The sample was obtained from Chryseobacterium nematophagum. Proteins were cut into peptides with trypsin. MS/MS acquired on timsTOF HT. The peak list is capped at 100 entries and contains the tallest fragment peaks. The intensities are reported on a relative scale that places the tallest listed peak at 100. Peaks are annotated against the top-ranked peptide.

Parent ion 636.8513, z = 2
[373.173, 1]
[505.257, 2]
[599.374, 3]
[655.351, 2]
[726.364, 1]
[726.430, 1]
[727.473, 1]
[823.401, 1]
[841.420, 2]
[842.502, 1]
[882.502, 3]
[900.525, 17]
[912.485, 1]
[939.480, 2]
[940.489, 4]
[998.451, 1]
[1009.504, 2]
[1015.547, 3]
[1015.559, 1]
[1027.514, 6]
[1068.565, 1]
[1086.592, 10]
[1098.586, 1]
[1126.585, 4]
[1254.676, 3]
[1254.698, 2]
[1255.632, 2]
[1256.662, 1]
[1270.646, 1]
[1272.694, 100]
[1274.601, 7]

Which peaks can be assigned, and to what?
mz,ion
1272.694,precursor
900.525,y8
1086.592,y10
1027.514,b10
1126.585,b11
940.489,b9
1015.547,y9
882.502,y8-H2O
655.351,internal PTRNVS
505.257,b10-H2O 2+
841.420,b8
1009.504,b10-H2O
912.485,a9
1098.586,a11
823.401,b8-H2O
1068.565,y10-H2O
373.173,b4

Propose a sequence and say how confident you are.
SVADPTRNVSVK
Chance of being right: 99%

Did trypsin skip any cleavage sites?
After R7; 1 in total.